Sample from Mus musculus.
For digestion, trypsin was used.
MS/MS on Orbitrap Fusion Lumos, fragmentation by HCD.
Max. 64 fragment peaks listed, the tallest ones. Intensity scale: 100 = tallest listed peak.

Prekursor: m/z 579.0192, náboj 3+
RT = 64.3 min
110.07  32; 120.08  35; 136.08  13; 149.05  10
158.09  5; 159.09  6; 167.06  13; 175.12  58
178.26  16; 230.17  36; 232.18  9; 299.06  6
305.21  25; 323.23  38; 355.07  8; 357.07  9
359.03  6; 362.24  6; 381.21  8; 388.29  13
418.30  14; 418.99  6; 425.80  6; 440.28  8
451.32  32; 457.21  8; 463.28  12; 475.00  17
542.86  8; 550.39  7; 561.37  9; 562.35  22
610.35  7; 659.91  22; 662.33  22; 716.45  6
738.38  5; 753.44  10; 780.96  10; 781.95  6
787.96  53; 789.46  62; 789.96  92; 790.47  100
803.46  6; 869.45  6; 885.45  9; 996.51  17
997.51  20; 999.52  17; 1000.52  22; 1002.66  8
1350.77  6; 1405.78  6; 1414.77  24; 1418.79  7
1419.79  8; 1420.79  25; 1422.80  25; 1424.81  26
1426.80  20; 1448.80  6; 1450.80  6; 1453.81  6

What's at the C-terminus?
Arginine [R].

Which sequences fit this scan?
(tmtpro)-LK(tmtpro)FSAYLER (confidence 99%)

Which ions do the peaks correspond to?
175.12 y1 | 738.38 y6 | 885.45 y7 | 418.30 b1 | 425.80 b2^2 | 542.86 b4^2 | 659.91 b6^2 | 716.45 b7^2 | 780.96 b8^2 | 158.09 y1-NH3 | 120.08 imm. F | 136.08 imm. Y | 305.21 cleaved tag

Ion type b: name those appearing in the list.
b1, b2, b4, b6, b7 and b8.

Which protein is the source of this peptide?
Glycogen phosphorylase, muscle form (Pygm, Q9WUB3), residues 544 to 552.

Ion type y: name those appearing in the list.
y1, y6 and y7.

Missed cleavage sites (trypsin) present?
1, after K2.